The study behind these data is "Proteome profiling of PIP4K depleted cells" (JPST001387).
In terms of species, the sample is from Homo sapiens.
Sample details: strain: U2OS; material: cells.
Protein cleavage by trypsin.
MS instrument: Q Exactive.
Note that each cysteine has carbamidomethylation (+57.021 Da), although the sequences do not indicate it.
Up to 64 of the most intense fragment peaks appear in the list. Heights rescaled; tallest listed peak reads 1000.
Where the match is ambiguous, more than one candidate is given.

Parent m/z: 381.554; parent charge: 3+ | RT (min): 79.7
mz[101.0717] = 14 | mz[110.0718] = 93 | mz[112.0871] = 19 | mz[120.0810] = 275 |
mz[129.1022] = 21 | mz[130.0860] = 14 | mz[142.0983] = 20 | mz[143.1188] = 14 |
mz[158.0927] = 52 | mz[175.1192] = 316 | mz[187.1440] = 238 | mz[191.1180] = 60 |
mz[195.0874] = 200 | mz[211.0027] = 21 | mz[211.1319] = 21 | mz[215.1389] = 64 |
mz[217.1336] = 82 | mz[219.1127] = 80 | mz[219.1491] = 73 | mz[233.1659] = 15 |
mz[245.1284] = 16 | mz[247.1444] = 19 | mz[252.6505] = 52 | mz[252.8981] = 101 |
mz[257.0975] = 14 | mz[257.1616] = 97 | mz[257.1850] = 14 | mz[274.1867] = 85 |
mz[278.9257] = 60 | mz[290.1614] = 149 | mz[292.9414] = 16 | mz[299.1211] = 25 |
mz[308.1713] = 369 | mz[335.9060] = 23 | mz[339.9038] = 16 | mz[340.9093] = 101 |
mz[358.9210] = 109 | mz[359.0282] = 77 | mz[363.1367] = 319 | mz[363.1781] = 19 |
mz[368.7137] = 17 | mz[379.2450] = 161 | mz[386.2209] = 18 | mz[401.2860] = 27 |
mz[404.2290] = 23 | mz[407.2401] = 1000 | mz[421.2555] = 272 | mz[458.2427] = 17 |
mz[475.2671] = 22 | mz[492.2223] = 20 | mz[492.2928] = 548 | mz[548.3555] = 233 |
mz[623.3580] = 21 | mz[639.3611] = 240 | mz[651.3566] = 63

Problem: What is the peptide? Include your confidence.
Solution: HGLVPFAFVR
How sure: high, 99%
Other candidates: none close

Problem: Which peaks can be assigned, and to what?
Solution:
imm(H): 110.0718
imm(R-NH3): 112.0871
imm(F): 120.0810
y1-NH3: 158.0927
y1: 175.1192
internal FA-CO: 191.1180
b2: 195.0874
y3 2+: 211.1319
internal PF-CO: 217.1336
internal FA: 219.1127
internal FV-CO: 219.1491
internal PF: 245.1284
internal FV: 247.1444
b5 2+: 252.6505
y2-NH3: 257.1616
y2: 274.1867
b3-H2O: 290.1614
b3: 308.1713
y6 2+: 368.7137
a4: 379.2450
y3-NH3: 404.2290
b4: 407.2401
y3: 421.2555
y4-NH3: 475.2671
y4: 492.2928
y5: 639.3611
b6: 651.3566